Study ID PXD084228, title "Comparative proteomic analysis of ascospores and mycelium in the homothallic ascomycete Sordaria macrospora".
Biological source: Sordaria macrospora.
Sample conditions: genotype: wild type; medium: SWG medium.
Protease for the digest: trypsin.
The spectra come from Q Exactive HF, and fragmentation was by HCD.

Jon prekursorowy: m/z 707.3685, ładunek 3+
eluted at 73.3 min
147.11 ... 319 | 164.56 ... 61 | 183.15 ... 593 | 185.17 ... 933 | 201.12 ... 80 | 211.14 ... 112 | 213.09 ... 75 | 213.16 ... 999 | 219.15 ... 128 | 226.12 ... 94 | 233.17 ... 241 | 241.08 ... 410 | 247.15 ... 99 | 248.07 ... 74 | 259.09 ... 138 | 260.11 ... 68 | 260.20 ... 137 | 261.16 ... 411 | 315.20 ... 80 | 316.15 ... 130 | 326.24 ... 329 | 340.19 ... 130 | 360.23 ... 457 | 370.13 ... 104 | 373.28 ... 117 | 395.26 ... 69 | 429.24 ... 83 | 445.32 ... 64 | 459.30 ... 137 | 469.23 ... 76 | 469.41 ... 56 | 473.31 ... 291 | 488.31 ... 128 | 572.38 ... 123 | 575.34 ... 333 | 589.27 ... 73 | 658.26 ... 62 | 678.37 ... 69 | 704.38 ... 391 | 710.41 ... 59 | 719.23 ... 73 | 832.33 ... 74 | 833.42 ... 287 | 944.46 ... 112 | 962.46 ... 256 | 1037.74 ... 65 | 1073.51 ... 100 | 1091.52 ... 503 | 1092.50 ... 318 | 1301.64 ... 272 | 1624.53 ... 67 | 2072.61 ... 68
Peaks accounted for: y1 (147.11), y2 (260.20), y3 (373.28), y4 (488.31), y5 (575.34), y6 (704.38), y7 (833.42), y8 (962.46), y9 (1091.52), y11 (1301.64), b2 (213.16), b3 (326.24), b4 (473.31), b5 (572.38), y8-H2O (944.46), y9-H2O (1073.51), a2 (185.17), a4 (445.32), internal PI-CO (183.15), internal PI (211.14), internal FV-CO (219.15), internal IF-CO (233.17), internal EE-H2O (241.08), internal FV (247.15), internal C(cam)S (248.07), internal EE (259.09), internal VC(cam) (260.11), internal IF (261.16), internal SDL (316.15), internal PIE (340.19), internal VIF (360.23), internal VIFV (459.30), internal PIEE (469.23)
Sequence: IVIFVC(cam)SPIEEEESDLIK
P(correct): 0.99
Chemical formula: C95H154N20O32S; Cleavages seen: 14 of 17; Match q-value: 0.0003; Protein match: VWFA domain-containing protein (SMACR_00467, A0A8S9A381); Taxon: Sordaria macrospora; Neutral mass: 2119.084 Da